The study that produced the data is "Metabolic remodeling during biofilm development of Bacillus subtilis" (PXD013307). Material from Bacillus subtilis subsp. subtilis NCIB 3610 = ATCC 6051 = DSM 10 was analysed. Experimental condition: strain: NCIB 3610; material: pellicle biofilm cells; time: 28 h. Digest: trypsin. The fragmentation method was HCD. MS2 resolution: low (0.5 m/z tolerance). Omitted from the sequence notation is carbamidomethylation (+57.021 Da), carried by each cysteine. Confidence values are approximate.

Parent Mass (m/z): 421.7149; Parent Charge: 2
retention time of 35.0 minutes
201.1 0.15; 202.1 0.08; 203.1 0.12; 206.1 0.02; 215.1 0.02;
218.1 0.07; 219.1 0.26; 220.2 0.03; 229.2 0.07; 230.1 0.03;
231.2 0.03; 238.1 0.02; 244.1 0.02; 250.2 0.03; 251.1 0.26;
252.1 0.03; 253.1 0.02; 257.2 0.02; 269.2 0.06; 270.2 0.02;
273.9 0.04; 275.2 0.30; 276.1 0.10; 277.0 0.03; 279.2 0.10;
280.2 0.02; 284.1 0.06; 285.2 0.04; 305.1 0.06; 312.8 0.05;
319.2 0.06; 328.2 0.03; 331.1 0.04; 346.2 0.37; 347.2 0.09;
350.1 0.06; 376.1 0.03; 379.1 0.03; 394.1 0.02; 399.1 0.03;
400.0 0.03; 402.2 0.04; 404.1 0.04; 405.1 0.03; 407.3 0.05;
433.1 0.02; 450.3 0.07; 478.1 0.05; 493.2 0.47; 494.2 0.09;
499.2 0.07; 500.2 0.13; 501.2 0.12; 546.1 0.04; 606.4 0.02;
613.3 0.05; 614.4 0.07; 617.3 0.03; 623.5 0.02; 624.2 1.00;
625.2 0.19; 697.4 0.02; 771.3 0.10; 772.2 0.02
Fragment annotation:
y2 218.1
y3 275.2
y4 346.2
y5 493.2
y6 624.2
y7 771.3
b2 219.1
b3 350.1
y2-NH3 or b2-H2O 201.1
y5+i 494.2
y7+i 772.2
Putative peptide: AFMFAGAK (0.99)
PTMs: none | Chemical formula: C40H59N9O9S | Precursor error: -0.5 ppm | Bonds covered: 6 of 7 | Taxon: Bacillus subtilis | Order taken from the database: A7-K8